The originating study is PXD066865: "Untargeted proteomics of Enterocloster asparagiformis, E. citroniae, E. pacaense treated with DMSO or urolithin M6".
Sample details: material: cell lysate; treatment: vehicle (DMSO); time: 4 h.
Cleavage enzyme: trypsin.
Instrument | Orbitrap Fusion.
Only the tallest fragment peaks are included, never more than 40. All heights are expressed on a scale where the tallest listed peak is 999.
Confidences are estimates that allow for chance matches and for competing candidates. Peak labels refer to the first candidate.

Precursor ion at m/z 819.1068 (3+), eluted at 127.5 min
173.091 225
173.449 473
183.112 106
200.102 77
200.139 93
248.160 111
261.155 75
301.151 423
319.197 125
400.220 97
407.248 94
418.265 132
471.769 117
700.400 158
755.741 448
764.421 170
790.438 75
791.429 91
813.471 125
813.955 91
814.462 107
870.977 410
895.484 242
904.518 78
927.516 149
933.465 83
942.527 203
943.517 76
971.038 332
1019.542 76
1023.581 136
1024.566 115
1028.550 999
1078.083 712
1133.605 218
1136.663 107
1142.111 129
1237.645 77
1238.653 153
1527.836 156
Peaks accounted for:
* 1028.550 = y18^2
* 1078.083 = y19^2
* 301.151 = b3
* 870.977 = y15^2
* 971.038 = y17^2
* 895.484 = y8
* 173.091 = b2
* 1133.605 = y20-NH3^2
* 764.421 = y13^2
* 1527.836 = y13
* 927.516 = y16^2
* 1023.581 = y9
* 418.265 = y4
* 1142.111 = y20^2
* 319.197 = y3
* 248.160 = y2
* 1136.663 = y10
* 814.462 = y14^2 M+1
* 400.220 = b4
* 813.955 = y14^2
* 200.102 = int. AQ
Best match: TAQVDSINVYDILKYNTVVATK - 0.99
Modifications: none; Mass error: -0.8 ppm; Matched intensity: 65%; Taxon: Enterocloster hominis; Order not fixed by the main ion series: T1-A2, Y10-I12, Y15-V18, T21-K22